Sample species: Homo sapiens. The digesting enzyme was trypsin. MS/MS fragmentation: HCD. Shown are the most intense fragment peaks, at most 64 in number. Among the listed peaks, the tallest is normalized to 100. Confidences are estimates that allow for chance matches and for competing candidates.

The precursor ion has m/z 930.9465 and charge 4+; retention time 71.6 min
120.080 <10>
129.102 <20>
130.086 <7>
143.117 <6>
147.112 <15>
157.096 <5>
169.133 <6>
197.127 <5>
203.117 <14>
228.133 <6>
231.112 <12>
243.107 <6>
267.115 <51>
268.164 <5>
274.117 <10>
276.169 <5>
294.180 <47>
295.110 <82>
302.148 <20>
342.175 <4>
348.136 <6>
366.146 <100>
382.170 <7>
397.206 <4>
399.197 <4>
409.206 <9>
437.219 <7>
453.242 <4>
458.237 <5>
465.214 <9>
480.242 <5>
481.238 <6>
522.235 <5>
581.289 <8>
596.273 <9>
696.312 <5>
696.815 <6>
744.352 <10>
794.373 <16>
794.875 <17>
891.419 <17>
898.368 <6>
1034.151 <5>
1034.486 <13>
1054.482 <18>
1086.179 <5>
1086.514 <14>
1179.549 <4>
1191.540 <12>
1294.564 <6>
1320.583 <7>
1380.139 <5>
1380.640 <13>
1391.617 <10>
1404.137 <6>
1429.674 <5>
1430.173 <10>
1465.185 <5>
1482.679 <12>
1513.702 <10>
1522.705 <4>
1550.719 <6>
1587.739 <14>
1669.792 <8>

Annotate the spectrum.
* 147.112 = y1 +K
* 294.180 = y2 +F
* 409.206 = y3 +D
* 480.242 = y4 +A
* 581.289 = y5 +T
* 744.352 = y6 +Y
* 891.419 = y7 +F
* 1054.482 = y8 +Y
* 1191.540 = y9 +H
* 596.273 = y9 2+
* 1320.583 = y10 +E
* 1391.617 = y11 +A
* 696.312 = y11 2+
* 1587.739 = y13 +PV
* 794.373 = y13 2+
* 1380.139 = y23 2+
* 1429.674 = y24 2+ +V
* 1465.185 = y25 2+ +A
* 1550.719 = y27 2+ +GN
* 1034.151 = y27 3+
* 1086.179 = y29 3+ +GV
* 295.110 = b2 +M(ox)F
* 366.146 = b3 +A
* 465.214 = b4 +V
* 522.235 = b5 +G
* 129.102 = y1-H2O
* 130.086 = y1-NH3
* 276.169 = y2-H2O
* 1513.702 = y26-NH3 2+
* 1669.792 = y30-NH3 2+
* 231.112 = b2-CH4SO
* 302.148 = b3-CH4SO
* 348.136 = b3-H2O
* 458.237 = b5-CH4SO
* 267.115 = a2
* 437.219 = a4
* 157.096 = VG internal
* 169.133 = PV-CO internal
* 197.127 = PV internal
* 228.133 = AVG internal
* 243.107 = GNA internal
* 268.164 = PVA internal
* 342.175 = VGNA internal
* 397.206 = EPVA internal
* 120.080 = immonium F
* 696.815 = y11 2+ isotope
* 794.875 = y13 2+ isotope
* 1034.486 = y27 3+ isotope
* 1086.514 = y29 3+ isotope
* 1380.640 = y23 2+ isotope
* 1430.173 = y24 2+ isotope

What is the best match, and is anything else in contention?
M(ox)FAVGVGNAVEDELREIASEPVAEHYFYTADFK
Match confidence: 0.99

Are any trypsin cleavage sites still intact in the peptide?
Count: 1. Location: after R15.

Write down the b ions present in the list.
b2, b3, b4 and b5.

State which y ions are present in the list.
y1, y2, y3, y4, y5, y6, y7, y8, y9, y10, y11, y13, y23, y24, y25, y27 and y29.